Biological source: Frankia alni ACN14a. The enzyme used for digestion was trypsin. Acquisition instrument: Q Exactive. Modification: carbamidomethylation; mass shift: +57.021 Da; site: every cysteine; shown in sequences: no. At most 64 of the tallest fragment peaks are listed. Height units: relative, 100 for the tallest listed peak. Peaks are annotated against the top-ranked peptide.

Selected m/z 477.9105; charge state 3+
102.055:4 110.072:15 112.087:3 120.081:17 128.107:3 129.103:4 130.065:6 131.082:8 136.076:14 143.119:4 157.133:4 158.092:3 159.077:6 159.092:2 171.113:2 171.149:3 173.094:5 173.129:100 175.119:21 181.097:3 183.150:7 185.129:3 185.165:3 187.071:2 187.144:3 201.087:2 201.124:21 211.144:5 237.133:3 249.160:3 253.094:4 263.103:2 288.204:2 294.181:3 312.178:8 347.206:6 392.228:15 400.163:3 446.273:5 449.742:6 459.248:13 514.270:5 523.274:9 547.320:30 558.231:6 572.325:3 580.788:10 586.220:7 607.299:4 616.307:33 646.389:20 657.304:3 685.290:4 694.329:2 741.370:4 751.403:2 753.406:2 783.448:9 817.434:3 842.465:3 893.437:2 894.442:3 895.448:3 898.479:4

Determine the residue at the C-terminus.
Arginine (R)

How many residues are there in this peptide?
Peptide length = 13 residues.

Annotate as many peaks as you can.
y1 +R 175.119
y3 +AT 347.206
y4 +V 446.273
y5 +T 547.320
y6 +V 646.389
y7 +H 783.448
y7^2+ 392.228
y8 +D 898.479
y8^2+ 449.742
y9^2+ +F 523.274
y10^2+ +D 580.788
y11^2+ +A 616.307
b2 +SL 201.124
y1-NH3 158.092
y9-H2O^2+ 514.270
y11-H2O^2+ 607.299
a2 173.129
internal-VA-CO 143.119
internal-LA-CO 157.133
internal-AD-CO 159.077
internal-VA 171.113
internal-AT 173.094
internal-LA 185.129
internal-AD 187.071
internal-HV 237.133
internal-DH 253.094
internal-DF 263.103
internal-FDH 400.163
Imm-H 110.072
Imm-R-NH3 112.087
Imm-F 120.081

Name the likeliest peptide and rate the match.
* SLADFDHVTVATR | 0.99

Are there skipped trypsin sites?
No, none.

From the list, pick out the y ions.
y1, y3, y4, y5, y6, y7, y8, y9, y10 and y11.

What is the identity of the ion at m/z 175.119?
m/z 175.119: y1, the last residue (R), charge 1+.

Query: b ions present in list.
b2.